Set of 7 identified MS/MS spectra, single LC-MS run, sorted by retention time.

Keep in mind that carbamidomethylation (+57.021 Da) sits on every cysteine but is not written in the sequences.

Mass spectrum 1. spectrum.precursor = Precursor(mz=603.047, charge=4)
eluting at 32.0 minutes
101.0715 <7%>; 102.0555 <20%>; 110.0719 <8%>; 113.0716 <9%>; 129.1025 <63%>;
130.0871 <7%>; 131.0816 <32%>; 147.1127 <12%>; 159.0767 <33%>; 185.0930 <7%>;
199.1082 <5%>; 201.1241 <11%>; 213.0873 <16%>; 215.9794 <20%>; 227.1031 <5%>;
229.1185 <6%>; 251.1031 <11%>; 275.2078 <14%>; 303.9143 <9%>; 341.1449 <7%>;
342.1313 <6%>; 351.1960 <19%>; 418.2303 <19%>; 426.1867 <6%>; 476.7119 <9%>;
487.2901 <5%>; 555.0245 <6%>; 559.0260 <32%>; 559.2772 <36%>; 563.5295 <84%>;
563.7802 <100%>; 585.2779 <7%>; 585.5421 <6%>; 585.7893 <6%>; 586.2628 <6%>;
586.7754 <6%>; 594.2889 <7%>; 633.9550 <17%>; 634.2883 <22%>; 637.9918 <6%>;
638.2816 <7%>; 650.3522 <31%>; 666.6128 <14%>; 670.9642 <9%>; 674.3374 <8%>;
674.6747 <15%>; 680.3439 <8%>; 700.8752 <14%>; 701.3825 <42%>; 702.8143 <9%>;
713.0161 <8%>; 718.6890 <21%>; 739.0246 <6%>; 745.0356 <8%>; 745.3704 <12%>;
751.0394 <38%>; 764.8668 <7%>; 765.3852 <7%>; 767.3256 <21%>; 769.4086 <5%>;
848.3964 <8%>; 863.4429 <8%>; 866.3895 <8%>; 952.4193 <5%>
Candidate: ASPDQNASTHTPQSSAKPSVPSSK [probable]
Fragment annotation: 147.1127 = y1 | 418.2303 = y4 | 701.3825 = y7 | 351.1960 = y7^2+ | 650.3522 = y13^2+ | 700.8752 = y14^2+ | 769.4086 = y15^2+ | 863.4429 = y17^2+ | 680.3439 = y20^3+ | 718.6890 = y21^3+ | 751.0394 = y22^3+ | 563.5295 = y22^4+ | 159.0767 = b2 | 129.1025 = y1-18 | 130.0871 = y1-17 | 702.8143 = b14-18^2+ | 131.0816 = a2 | 341.1449 = internal PDQ | 101.0715 = imm Q | 110.0719 = imm H | 563.7802 = y22^4+ isotope

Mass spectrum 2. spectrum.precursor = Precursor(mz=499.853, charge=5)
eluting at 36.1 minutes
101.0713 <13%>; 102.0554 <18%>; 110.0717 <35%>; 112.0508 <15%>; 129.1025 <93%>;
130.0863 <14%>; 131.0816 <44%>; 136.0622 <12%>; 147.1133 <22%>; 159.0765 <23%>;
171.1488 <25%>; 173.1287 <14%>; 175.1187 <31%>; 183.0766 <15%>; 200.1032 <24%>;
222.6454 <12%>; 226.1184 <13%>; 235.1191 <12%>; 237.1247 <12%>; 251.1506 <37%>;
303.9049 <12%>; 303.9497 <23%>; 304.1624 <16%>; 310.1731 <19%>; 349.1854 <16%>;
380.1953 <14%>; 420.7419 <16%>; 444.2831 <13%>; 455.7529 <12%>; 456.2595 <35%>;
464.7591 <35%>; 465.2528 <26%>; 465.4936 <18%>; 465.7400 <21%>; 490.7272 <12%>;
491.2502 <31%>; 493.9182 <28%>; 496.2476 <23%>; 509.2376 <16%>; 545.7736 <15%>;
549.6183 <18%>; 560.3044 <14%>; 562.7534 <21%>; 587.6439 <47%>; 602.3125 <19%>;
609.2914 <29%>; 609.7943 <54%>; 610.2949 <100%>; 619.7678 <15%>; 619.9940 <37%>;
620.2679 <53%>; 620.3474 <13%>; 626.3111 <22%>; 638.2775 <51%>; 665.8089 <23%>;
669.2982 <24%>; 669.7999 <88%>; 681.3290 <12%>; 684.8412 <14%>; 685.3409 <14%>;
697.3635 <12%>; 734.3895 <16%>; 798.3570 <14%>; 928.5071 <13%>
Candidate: LHEEEPPQNMKPHPGSDKPLSK [probable]
Fragment annotation: 147.1133 = y1 | 444.2831 = y4 | 222.6454 = y4^2+ | 928.5071 = y9 | 464.7591 = y9^2+ | 310.1731 = y9^3+ | 587.6439 = y16^3+ | 619.9940 = y17^3+ | 251.1506 = b2 | 380.1953 = b3 | 509.2376 = b4 | 638.2775 = b5 | 129.1025 = y1-18 | 130.0863 = y1-17 | 455.7529 = y9-18^2+ | 620.2679 = b5-18 | 496.2476 = prec-18^5+ | 101.0713 = imm Q | 102.0554 = imm E | 110.0717 = imm H

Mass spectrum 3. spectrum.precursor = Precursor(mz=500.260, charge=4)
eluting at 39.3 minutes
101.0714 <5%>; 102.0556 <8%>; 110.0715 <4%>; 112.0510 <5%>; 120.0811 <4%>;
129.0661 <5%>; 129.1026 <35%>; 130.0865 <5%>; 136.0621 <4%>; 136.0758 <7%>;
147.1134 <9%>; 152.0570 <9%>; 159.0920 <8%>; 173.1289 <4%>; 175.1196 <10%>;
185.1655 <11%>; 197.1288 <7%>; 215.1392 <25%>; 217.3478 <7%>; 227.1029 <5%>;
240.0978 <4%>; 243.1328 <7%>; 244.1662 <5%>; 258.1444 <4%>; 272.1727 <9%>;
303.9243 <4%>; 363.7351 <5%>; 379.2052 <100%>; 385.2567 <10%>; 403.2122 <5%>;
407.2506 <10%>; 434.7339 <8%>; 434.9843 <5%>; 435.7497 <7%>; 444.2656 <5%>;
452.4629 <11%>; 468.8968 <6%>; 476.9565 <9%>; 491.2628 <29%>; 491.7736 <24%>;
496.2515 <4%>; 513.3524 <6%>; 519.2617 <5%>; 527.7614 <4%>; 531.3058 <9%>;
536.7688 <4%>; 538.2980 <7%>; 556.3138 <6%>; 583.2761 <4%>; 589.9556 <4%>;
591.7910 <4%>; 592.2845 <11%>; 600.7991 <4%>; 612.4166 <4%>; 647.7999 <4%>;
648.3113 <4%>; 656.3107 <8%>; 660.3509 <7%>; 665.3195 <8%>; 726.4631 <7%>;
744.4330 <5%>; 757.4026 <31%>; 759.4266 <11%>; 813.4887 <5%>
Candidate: VIQQSLEQEEAEHKTTK [probable]
Fragment annotation: 147.1134 = y1 | 536.7688 = y9^2+ | 600.7991 = y10^2+ | 665.3195 = y11^2+ | 556.3138 = b5 | 129.1026 = y1-18 | 130.0865 = y1-17 | 527.7614 = y9-18^2+ | 591.7910 = y10-18^2+ | 592.2845 = y10-17^2+ | 656.3107 = y11-18^2+ | 538.2980 = b5-18 | 185.1655 = a2 | 101.0714 = imm Q | 102.0556 = imm E | 110.0715 = imm H
Likely interfering peptide: ELPEKMPR (2+, m/z 500.27): 175.1196 = y1 | 243.1328 = b2 | 272.1727 = y2 | 403.2122 = y3 | 531.3058 = y4 | 660.3509 = y5 | 757.4026 = y6

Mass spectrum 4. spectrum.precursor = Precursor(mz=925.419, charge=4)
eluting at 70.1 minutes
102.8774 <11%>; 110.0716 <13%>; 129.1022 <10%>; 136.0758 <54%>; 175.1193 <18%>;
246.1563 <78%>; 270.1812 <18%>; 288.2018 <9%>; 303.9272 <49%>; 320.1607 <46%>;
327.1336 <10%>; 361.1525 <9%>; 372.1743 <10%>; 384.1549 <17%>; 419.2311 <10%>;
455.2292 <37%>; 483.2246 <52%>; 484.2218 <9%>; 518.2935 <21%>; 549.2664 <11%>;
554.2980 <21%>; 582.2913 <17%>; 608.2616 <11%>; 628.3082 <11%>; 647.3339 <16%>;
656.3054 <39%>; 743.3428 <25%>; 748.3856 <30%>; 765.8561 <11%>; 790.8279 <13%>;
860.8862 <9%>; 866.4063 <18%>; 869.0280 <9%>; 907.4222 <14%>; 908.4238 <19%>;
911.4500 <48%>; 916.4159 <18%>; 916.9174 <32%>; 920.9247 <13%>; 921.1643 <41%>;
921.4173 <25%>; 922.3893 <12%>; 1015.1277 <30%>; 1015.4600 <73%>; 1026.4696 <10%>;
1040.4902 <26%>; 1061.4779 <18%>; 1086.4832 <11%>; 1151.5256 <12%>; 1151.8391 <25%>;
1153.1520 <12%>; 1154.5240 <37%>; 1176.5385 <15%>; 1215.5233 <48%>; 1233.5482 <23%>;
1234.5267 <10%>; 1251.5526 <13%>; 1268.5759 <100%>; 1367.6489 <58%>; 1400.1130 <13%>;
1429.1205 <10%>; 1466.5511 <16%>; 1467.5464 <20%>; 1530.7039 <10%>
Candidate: FLEEHPGGEEVLREQAGGDATENFEDVGHSTDAR [probable]
Fragment annotation: 175.1193 = y1 | 246.1563 = y2 | 549.2664 = y5 | 743.3428 = y7 | 372.1743 = y7^2+ | 1086.4832 = y10 | 1233.5482 = y11 | 1015.1277 = y29^3+ | 656.3054 = b5 | 911.4500 = b16^2+ | 1176.5385 = b22^2+ | 1429.1205 = b26^2+ | 1151.8391 = b32^3+ | 1215.5233 = y11-18 | 628.3082 = a5 | 920.9247 = prec-18^4+ | 921.1643 = prec-17^4+ | 110.0716 = imm H | 921.4173 = prec-17^4+ isotope | 1015.4600 = y29^3+ isotope

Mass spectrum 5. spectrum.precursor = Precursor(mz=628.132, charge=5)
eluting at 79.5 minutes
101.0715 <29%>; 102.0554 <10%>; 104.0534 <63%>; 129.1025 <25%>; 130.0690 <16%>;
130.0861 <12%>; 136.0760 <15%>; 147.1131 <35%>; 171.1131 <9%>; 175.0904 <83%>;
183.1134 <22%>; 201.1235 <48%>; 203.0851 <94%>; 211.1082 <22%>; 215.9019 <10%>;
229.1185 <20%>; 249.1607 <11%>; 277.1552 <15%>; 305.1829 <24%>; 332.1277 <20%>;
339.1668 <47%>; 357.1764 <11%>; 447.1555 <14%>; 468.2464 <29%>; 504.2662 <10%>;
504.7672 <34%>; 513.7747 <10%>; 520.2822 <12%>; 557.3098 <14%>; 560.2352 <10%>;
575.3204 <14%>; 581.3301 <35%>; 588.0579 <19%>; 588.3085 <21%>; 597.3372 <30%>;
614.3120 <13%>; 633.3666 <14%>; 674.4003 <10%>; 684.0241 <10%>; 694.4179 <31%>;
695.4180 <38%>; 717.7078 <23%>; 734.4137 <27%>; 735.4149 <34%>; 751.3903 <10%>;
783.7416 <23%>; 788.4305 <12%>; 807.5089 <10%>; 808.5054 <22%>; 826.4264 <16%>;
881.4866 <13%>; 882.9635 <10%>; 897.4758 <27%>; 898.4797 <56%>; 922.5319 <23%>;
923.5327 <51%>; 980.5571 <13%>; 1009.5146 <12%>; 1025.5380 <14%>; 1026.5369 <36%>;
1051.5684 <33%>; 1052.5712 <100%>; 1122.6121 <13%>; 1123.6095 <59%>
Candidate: KTFPTVNPTTGEVIGHVAEGDRADVDLAVK [probable]
Fragment annotation: 147.1131 = y1 | 826.4264 = y16^2+ | 882.9635 = y17^2+ | 1025.5380 = y20^2+ | 684.0241 = y20^3+ | 751.3903 = y22^3+ | 783.7416 = y23^3+ | 575.3204 = b5 | 788.4305 = b7 | 129.1025 = y1-18 | 130.0861 = y1-17 | 557.3098 = b5-18 | 1009.5146 = b20-18^2+ | 102.0554 = imm E

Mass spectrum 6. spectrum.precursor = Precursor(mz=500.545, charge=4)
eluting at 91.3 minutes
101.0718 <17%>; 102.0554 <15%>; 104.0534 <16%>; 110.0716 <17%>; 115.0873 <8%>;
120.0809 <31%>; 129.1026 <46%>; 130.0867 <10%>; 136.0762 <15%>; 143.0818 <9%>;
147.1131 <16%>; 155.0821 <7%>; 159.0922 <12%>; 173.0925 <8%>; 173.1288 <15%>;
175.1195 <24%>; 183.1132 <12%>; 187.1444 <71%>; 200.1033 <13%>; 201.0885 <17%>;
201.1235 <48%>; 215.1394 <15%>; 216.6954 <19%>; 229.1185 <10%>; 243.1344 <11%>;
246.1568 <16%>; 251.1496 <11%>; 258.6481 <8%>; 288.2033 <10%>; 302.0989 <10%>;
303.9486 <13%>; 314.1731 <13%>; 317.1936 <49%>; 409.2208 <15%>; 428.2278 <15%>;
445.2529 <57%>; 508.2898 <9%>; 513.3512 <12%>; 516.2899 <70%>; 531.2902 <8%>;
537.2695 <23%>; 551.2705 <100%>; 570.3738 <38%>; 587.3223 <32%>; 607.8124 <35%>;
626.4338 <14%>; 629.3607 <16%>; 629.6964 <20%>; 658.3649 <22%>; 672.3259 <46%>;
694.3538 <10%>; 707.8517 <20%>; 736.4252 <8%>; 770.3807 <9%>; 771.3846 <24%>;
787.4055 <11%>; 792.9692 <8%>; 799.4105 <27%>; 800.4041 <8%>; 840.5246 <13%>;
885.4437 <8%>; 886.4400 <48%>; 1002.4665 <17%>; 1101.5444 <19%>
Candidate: IDADLKLDFKDVLLRPK [probable]
Fragment annotation: 147.1131 = y1 | 513.3512 = y4 | 626.4338 = y5 | 840.5246 = y7 | 629.3607 = y16^3+ | 229.1185 = b2 | 129.1026 = y1-18 | 130.0867 = y1-17 | 201.1235 = a2 | 120.0809 = imm F | 629.6964 = y16^3+ isotope
Likely interfering peptide: LHEDHLEQVLEAAAQAAR (4+, m/z 501.01): 175.1195 = y1 | 246.1568 = y2 | 251.1496 = b2 | 317.1936 = y3 | 445.2529 = y4 | 516.2899 = y5 | 587.3223 = y6 | 658.3649 = y7 | 787.4055 = y8 | 1002.4665 = b8

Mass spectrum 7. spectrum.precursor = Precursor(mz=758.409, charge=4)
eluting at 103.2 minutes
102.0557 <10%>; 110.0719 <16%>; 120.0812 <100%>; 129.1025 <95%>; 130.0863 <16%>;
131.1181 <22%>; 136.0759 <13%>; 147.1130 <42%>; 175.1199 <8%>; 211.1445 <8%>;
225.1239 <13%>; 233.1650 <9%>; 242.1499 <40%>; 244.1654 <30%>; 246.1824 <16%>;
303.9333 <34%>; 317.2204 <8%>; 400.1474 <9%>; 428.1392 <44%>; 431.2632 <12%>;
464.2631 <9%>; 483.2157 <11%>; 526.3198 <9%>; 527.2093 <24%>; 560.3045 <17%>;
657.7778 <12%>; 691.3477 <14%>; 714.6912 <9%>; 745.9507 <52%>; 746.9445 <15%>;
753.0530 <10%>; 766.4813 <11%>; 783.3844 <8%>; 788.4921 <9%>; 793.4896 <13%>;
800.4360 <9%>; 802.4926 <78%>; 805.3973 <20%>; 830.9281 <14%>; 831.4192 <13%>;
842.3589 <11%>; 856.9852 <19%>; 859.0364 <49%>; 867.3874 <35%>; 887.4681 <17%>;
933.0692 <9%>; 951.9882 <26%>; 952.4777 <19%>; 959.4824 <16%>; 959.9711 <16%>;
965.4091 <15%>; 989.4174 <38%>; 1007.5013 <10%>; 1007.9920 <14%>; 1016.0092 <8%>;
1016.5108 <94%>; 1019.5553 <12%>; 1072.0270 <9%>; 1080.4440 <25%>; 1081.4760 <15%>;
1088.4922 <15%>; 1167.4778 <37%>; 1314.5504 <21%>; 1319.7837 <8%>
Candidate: GVKPITLELGGKSPLIIFSDCNMENAVK [probable]
Fragment annotation: 147.1130 = y1 | 246.1824 = y2 | 317.2204 = y3 | 431.2632 = y4 | 560.3045 = y5 | 691.3477 = y6 | 805.3973 = y7 | 965.4091 = y8 | 483.2157 = y8^2+ | 1080.4440 = y9 | 1167.4778 = y10 | 1314.5504 = y11 | 657.7778 = y11^2+ | 745.9507 = b15^2+ | 802.4926 = b16^2+ | 859.0364 = b17^2+ | 130.0863 = y1-17 | 793.4896 = b16-18^2+ | 129.1025 = a2 | 211.1445 = internal PI | 102.0557 = imm E | 120.0812 = imm F

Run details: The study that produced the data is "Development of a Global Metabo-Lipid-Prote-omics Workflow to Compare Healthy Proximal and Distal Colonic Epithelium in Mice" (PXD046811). Sample origin: Mus musculus. Recorded for this sample: genotype: wild type; health: healthy. Protease used: trypsin. Fragmentation was carried out by HCD, with Q Exactive HF-X as the instrument.